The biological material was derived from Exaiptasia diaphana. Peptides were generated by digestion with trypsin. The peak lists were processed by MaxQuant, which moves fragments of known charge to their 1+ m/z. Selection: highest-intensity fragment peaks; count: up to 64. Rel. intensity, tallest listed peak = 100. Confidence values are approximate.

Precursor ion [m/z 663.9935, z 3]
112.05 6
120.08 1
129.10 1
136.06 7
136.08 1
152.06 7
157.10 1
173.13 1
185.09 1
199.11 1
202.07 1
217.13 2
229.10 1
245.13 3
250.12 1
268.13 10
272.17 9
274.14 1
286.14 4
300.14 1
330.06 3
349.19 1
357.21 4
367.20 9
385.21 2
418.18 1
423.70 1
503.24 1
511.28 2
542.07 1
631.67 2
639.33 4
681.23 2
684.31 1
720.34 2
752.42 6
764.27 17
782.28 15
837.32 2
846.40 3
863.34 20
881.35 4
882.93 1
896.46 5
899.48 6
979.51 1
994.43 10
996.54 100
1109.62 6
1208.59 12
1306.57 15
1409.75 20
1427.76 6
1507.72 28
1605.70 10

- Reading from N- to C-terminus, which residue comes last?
  It is arginine (R).

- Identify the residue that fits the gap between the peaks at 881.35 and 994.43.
  A gap of 113.08 fits leucine or isoleucine (L/I), residue mass 113.08.

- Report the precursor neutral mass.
  Evaluating 3 × (m/z − 1.00728) gives 1988.959 Da.

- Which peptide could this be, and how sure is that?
  RAS(+79.97)DGNTVIPFLQQHAR
Certainty: near certain

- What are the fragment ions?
    120.08 Imm-F
  217.13 int PF-CO
  245.13 int PF
  511.28 y4
  639.33 y5
  681.23 b6
  684.31 b7-H3PO4
  752.42 y6
  764.27 b7-H2O
  782.28 b7
  863.34 b8-H2O
  881.35 b8
  896.46 b9-H3PO4
  899.48 y7
  979.51 y8-NH3
  994.43 b9
  996.54 y8
  1109.62 y9

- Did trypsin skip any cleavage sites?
  1, C-terminal to R1.

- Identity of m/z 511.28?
  The peak at m/z 511.28 is the ion y4, which here means the last 4 residues (QHAR), charge 1+.